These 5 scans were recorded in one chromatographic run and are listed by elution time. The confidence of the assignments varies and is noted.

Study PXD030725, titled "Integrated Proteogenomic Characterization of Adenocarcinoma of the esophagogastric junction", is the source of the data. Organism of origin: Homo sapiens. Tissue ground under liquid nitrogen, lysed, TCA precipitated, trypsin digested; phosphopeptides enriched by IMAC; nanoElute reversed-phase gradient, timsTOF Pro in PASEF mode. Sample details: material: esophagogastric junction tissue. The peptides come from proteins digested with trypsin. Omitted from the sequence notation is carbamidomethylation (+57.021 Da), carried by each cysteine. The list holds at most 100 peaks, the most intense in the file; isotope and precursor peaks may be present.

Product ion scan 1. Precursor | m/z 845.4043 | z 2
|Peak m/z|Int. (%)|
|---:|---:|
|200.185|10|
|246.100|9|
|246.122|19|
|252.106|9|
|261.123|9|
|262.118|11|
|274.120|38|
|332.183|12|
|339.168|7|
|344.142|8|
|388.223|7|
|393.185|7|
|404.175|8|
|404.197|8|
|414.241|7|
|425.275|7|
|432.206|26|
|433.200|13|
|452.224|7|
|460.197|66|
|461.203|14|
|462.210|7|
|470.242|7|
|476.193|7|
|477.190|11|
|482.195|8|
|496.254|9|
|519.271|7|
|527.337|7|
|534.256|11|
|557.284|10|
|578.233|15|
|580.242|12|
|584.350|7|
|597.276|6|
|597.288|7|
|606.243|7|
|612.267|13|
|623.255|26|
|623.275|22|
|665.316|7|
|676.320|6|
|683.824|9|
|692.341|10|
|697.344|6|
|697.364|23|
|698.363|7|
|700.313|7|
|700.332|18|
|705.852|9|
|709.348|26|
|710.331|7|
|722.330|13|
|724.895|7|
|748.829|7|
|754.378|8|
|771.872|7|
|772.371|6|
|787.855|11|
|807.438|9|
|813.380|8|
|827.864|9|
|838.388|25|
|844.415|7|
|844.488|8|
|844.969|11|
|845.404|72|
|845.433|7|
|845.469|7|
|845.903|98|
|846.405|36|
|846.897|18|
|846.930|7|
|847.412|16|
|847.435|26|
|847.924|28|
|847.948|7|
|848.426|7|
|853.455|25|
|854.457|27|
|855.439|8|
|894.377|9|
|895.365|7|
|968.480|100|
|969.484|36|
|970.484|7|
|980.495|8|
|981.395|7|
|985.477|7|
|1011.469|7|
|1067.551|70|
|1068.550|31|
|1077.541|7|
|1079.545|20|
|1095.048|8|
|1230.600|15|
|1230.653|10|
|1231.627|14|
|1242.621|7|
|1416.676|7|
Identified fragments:
262.118	b_2
404.197	b_4
433.200	y_3
665.316	b_6
709.348	y_5-H2O
722.330	b_7
968.480	y_8
969.484	y_8 isotope
970.484	y_8 2nd isotope
Candidate peptides:
* NFAANFGAIGFFWVE, probability 0.30
* anything else, probability 0.70
Observed mass: 1688.794 Da

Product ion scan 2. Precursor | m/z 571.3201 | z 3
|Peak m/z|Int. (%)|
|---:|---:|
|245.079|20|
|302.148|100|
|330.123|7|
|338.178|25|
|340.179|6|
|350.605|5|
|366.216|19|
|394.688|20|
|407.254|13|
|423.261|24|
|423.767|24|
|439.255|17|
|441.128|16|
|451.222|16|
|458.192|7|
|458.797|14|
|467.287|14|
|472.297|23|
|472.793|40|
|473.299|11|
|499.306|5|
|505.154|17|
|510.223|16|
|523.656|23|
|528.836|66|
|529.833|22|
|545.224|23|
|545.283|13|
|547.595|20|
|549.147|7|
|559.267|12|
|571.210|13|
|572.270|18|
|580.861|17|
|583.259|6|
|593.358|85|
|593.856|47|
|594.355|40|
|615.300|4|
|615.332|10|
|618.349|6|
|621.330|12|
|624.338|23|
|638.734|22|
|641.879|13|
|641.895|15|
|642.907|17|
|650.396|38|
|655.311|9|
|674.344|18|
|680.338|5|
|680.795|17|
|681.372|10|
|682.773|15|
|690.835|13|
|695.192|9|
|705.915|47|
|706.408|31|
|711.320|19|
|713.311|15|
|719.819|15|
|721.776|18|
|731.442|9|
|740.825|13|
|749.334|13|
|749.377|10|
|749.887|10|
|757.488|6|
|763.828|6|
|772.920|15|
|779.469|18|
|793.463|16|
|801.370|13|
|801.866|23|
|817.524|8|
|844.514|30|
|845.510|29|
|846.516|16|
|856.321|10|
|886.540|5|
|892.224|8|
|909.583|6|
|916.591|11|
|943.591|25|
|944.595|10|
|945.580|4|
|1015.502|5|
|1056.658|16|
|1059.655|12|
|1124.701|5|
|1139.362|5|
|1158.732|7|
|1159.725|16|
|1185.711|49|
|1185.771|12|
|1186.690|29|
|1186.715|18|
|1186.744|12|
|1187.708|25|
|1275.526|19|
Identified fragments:
302.148	y_2
366.216	b_7++
407.254	b_3
439.255	int. VLEP
472.297	b_9++
528.836	b_10++
593.358	b_11++
593.856	b_11++ isotope
594.355	b_11++ 2nd isotope
618.349	b_6
641.879	b_12++
705.915	b_13++
731.442	b_7
844.514	b_8
845.510	b_8 isotope
846.516	b_8 2nd isotope
943.591	b_9
944.595	b_9 isotope
1056.658	b_10
1185.711	b_11
1186.715	b_11 isotope
1187.708	b_11 2nd isotope
Candidate peptides:
* HLRPGGILVLEPQPW, probability 0.99
Molecular formula: C81H126N22O19
Cleavages seen: 9 of 14
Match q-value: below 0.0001
Observed mass: 1710.938 Da

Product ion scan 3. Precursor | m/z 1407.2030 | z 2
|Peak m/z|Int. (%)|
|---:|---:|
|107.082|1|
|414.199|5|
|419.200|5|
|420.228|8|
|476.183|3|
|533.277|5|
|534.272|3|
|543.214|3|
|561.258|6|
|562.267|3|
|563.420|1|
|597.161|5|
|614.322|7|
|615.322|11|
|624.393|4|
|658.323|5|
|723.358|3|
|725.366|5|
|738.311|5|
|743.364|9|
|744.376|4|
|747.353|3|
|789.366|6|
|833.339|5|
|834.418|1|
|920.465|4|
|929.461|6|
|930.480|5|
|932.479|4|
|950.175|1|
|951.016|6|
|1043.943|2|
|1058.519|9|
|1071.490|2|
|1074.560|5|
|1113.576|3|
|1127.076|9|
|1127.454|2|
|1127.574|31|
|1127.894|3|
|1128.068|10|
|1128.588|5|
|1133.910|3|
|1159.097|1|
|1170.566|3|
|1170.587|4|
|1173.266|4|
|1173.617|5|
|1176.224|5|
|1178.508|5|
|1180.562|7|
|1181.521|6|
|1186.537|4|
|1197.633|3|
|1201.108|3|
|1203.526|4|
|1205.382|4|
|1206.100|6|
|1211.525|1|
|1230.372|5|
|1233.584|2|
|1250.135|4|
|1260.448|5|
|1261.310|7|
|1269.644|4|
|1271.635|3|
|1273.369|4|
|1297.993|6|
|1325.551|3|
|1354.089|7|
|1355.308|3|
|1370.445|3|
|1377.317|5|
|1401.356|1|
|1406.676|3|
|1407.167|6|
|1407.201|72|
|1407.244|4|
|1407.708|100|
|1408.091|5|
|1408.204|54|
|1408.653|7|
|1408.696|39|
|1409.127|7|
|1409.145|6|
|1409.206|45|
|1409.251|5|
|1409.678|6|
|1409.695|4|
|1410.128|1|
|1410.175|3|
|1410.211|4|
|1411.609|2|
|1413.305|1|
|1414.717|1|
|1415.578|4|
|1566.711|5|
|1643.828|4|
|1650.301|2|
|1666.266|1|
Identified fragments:
414.199	b_4
561.258	b_5
614.322	y_5
658.323	b_6
725.366	y_6-H2O
743.364	y_6
929.461	y_8
1071.490	b_10
1127.076	y_21++
1170.587	b_11
1250.135	y_23++
1269.644	b_12
1271.635	y_11
1407.201	prec++
1407.708	prec++ isotope
1408.204	prec++ 2nd isotope
1408.696	prec++ 3rd isotope
1643.828	y_15
Candidate peptides:
* DQAVFPQN(deam)GLVVSSVDVQSVEPVDQR, probability 0.55
* anything else, probability 0.45
Observed mass: 2812.391 Da

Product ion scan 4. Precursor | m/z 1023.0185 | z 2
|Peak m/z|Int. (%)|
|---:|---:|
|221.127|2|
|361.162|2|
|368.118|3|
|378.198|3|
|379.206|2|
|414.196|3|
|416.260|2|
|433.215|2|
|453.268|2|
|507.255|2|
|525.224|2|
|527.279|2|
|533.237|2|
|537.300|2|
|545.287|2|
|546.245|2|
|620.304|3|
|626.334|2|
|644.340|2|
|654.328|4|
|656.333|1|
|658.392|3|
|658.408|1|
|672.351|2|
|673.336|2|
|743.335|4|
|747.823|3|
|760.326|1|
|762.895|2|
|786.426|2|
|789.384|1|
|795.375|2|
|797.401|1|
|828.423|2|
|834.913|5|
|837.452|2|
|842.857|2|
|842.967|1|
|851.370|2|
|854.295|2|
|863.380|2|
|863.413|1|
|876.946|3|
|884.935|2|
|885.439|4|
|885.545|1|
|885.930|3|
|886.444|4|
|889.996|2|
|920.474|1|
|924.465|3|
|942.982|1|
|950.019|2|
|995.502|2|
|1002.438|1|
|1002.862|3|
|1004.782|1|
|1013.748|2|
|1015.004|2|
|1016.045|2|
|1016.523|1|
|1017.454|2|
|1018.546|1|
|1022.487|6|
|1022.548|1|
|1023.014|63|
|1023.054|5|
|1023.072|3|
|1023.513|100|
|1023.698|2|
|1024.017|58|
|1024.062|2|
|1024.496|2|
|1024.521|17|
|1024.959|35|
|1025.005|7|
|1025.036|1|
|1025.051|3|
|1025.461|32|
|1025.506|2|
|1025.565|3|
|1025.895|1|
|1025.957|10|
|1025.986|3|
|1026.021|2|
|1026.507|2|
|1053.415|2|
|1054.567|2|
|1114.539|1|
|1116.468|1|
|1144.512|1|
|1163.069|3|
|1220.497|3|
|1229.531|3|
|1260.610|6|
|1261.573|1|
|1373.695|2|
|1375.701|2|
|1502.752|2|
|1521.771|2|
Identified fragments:
378.198	b_3
416.260	y_3
507.255	b_4-H2O
644.340	a_5
654.328	b_5-H2O
658.392	y_5
672.351	b_5
884.935	y_14++
885.439	y_14++ isotope
1016.523	y_8
1023.014	prec++
1023.513	prec++ isotope
1024.017	prec++ 2nd isotope
1024.521	prec++ 3rd isotope
1114.539	y_9-NH3
1144.512	b_9
1260.610	y_10
1373.695	y_11
1502.752	y_12-H2O
Candidate peptides:
* YLTFFLEDDDKLEQIR, probability 0.70
* anything else, probability 0.30
Observed mass: 2044.022 Da

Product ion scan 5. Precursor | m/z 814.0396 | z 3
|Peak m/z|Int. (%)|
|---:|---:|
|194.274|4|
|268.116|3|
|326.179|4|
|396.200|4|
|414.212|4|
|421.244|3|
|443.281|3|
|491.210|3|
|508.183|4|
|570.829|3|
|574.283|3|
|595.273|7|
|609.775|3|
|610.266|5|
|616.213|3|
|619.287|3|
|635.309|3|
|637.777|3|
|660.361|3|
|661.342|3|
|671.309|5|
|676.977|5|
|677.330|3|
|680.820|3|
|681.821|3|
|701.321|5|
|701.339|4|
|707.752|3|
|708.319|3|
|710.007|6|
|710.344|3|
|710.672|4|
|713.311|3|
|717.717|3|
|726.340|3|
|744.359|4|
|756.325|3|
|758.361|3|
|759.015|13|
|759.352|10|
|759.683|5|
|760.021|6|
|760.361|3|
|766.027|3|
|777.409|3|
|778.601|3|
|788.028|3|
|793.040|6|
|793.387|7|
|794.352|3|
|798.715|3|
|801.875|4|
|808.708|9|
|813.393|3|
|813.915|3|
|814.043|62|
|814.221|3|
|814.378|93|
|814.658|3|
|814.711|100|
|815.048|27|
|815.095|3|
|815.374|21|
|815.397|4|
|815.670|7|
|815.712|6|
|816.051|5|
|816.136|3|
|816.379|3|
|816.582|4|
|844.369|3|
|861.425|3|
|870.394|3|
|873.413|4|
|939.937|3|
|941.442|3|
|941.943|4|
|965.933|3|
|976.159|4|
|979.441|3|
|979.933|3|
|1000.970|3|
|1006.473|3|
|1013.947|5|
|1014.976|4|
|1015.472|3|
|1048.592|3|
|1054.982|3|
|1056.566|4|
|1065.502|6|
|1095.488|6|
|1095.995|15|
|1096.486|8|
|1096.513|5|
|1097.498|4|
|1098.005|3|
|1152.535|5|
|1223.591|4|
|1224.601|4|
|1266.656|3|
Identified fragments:
396.200	b_3-H2O
414.212	b_3
637.777	b_11++
680.820	y_12++
701.321	b_6
758.361	b_13++
801.875	b_14++
814.043	prec+++
814.378	prec+++ isotope
814.711	prec+++ 2nd isotope
815.048	prec+++ 3rd isotope
861.425	y_8-CH4SO
870.394	y_15++
941.442	b_17++
941.943	b_17++ isotope
979.441	b_8
1006.473	b_18-NH3++
1013.947	y_18++
1014.976	b_18++
1015.472	b_18++ isotope
1095.488	y_19++
1095.995	y_19++ isotope
1223.591	y_11
1224.601	y_11 isotope
Candidate peptides:
* HLYTADMFTHGIQSAAHFVM(ox)F, probability 0.99
Molecular formula: C112H158N28O30S2
Cleavages seen: 11 of 20
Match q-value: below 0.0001
Observed mass: 2439.097 Da